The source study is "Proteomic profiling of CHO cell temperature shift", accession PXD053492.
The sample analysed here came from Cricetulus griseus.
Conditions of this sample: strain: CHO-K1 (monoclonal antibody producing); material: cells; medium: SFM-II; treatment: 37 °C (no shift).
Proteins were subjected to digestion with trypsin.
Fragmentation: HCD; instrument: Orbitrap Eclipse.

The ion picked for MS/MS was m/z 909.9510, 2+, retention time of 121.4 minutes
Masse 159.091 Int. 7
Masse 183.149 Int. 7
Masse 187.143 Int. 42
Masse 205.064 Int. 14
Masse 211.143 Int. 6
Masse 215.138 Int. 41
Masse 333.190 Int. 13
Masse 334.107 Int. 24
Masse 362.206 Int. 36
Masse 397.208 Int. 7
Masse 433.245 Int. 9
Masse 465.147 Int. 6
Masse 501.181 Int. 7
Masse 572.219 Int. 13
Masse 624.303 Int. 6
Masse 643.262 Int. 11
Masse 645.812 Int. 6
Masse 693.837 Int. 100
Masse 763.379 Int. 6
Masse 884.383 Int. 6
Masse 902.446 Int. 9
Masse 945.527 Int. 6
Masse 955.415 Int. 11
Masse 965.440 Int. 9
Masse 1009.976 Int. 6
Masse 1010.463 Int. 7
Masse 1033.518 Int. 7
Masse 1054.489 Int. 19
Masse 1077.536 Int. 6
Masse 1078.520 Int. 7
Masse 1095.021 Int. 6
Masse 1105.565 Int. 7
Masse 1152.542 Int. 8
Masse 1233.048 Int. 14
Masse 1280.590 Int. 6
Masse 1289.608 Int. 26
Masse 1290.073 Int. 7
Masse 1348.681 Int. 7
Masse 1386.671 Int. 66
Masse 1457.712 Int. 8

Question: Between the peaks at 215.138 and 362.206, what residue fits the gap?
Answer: The gap is 147.068, which matches phenylalanine (F), residue mass 147.068.

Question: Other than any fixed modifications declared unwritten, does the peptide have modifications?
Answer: No reportable modification.

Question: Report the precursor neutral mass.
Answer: The m/z less the proton mass (1.00728), all multiplied by 2, is 1817.887 Da.

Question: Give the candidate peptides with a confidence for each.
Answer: TIFAPPNISDMEAVWK
Certainty: almost certain, 99%

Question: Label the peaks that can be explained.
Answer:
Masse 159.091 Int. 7 immonium W
Masse 183.149 Int. 7 none
Masse 187.143 Int. 42 a2
Masse 205.064 Int. 14 none
Masse 211.143 Int. 6 none
Masse 215.138 Int. 41 b2
Masse 333.190 Int. 13 y2
Masse 334.107 Int. 24 int SDM
Masse 362.206 Int. 36 b3
Masse 397.208 Int. 7 none
Masse 433.245 Int. 9 b4
Masse 465.147 Int. 6 none
Masse 501.181 Int. 7 none
Masse 572.219 Int. 13 none
Masse 624.303 Int. 6 none
Masse 643.262 Int. 11 none
Masse 645.812 Int. 6 none
Masse 693.837 Int. 100 y12 2+
Masse 763.379 Int. 6 y6
Masse 884.383 Int. 6 none
Masse 902.446 Int. 9 none
Masse 945.527 Int. 6 none
Masse 955.415 Int. 11 none
Masse 965.440 Int. 9 y8
Masse 1009.976 Int. 6 none
Masse 1010.463 Int. 7 none
Masse 1033.518 Int. 7 none
Masse 1054.489 Int. 19 none
Masse 1077.536 Int. 6 none
Masse 1078.520 Int. 7 y9
Masse 1095.021 Int. 6 none
Masse 1105.565 Int. 7 none
Masse 1152.542 Int. 8 none
Masse 1233.048 Int. 14 none
Masse 1280.590 Int. 6 none
Masse 1289.608 Int. 26 y11
Masse 1290.073 Int. 7 none
Masse 1348.681 Int. 7 none
Masse 1386.671 Int. 66 y12
Masse 1457.712 Int. 8 y13